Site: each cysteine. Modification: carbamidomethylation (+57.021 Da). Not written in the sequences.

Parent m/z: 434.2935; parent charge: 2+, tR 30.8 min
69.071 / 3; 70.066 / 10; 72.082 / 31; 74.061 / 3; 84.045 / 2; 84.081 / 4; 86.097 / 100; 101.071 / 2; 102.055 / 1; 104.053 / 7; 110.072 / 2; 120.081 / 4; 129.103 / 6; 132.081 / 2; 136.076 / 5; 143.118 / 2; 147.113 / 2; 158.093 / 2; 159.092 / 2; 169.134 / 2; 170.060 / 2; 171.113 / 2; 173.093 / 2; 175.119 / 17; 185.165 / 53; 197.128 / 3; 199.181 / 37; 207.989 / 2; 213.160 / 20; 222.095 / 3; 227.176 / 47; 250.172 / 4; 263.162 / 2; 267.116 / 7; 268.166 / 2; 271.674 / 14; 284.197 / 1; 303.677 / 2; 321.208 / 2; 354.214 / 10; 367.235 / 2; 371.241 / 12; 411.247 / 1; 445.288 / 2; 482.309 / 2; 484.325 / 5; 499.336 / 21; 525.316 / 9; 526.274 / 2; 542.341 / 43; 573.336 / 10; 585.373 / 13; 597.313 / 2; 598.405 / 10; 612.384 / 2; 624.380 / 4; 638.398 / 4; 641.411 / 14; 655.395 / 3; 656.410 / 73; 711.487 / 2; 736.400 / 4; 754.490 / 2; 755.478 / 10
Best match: ILVPVK(carb)R (prob. 0.70); else LLVPVK(carb)R (prob. 0.20)
Peak identities, taking the likeliest candidate: imm(L/I) = 86.097; internal-LV-28 = 185.165; b2 = 227.176; y4 = 542.341; a2 = 199.181; imm(V) = 72.082; internal-LV = 213.160; y1 = 175.119; y5 = 641.411; y4(2+) = 271.674; imm(P) = 70.066; y4-17 = 525.316; y5-17 = 624.380; internal-VP = 197.128; internal-VP-28 = 169.134; y6 = 754.490; y5(2+) = 321.208; y4-17(2+) = 263.162; y1-17 = 158.093; y3 = 445.288

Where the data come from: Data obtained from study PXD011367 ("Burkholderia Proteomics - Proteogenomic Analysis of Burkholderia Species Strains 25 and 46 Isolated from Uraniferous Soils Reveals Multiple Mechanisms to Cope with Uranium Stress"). The sample comes from Burkholderia sp. H5.7(2011). Recorded for this sample: strain: SRS-46; genome: SAMN08567954; material: cells; treatment: uranyl nitrate; dose: 1000 µM uranium; time: 1 day; medium: 4 M medium with 0.04% yeast extract. enzyme=trypsin. MS used: Q Exactive.